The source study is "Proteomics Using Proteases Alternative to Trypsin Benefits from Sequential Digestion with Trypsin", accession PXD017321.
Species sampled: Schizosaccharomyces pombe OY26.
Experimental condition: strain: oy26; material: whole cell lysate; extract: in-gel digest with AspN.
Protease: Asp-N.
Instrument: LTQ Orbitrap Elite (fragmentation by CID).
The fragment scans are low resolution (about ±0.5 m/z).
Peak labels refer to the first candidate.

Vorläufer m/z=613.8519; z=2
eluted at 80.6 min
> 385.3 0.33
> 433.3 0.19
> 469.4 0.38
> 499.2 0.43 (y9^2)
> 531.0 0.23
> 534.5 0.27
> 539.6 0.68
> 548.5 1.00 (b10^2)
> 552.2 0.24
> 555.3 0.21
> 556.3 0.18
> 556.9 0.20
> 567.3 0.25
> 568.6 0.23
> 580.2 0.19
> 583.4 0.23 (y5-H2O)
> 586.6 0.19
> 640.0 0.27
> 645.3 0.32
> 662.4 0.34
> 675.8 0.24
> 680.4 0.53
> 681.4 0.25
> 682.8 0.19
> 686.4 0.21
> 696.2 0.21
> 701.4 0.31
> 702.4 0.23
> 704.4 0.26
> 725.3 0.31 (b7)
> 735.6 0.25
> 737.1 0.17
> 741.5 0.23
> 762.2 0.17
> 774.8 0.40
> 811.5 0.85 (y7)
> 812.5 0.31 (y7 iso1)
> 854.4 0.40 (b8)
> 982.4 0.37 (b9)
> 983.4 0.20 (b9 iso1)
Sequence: DDGKPLVEKIL (confident)
Formula: C55H95N13O18
Calculated mass: 1225.6918 Da
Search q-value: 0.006
Protein: 6-phosphogluconate dehydrogenase, decarboxylating (SPBC660.16, P78812)
Position in protein: 248-258
Organism: Schizosaccharomyces pombe
Observed mass: 1225.689 Da
Residues whose order the peaks leave open: G3-K4, P5-V7